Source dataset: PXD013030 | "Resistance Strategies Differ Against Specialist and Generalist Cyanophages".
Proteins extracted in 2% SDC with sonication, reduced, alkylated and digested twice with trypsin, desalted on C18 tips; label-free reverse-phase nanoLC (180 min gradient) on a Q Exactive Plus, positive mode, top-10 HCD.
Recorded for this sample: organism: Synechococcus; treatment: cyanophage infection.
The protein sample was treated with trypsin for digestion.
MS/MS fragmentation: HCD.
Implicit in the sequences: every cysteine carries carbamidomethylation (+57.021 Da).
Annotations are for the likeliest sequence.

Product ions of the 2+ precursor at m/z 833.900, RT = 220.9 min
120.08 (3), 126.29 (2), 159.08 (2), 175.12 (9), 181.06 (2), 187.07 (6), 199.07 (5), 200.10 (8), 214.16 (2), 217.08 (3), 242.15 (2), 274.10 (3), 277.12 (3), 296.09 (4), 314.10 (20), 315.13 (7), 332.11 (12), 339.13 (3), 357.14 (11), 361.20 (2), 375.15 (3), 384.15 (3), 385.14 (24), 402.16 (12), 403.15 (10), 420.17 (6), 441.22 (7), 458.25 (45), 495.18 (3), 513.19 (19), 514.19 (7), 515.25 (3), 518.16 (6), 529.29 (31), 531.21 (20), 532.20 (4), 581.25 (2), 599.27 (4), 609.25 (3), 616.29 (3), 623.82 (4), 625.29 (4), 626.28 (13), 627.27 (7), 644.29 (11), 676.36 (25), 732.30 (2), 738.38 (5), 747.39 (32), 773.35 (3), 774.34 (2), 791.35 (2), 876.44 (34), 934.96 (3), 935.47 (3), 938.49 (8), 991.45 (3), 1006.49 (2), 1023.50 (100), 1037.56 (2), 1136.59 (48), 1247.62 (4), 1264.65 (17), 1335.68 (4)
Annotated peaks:
175.12	y1 +R
361.20	y2 +W
458.25	y3 +P
529.29	y4 +A
676.36	y5 +F
747.39	y6 +A
876.44	y7 +E
1023.50	y8 +F
1136.59	y9 +I
1264.65	y10 +Q
1335.68	y11 +A
217.08	b2 +ES
332.11	b3 +D
403.15	b4 +A
531.21	b5 +Q
644.29	b6 +I
791.35	b7 +F
991.45	b9 +EA
441.22	y3-NH3
1247.62	y10-NH3
623.82	y10-H2O^2
199.07	b2-H2O
314.10	b3-H2O
385.14	b4-H2O
513.19	b5-H2O
626.28	b6-H2O
773.35	b7-H2O
774.34	b7-NH3
375.15	a4
616.29	a6
159.08	DA-CO internal
187.07	DA internal
200.10	AQ internal
214.16	QI-CO internal
242.15	QI internal
274.10	SDA internal
277.12	FE internal
315.13	DAQ internal
402.16	SDAQ internal
120.08	immonium F
Interpretation: ESDAQIFEAFAPWR 99%
Elemental formula: C77H107N19O23
Calculated mass: 1665.7787 Da
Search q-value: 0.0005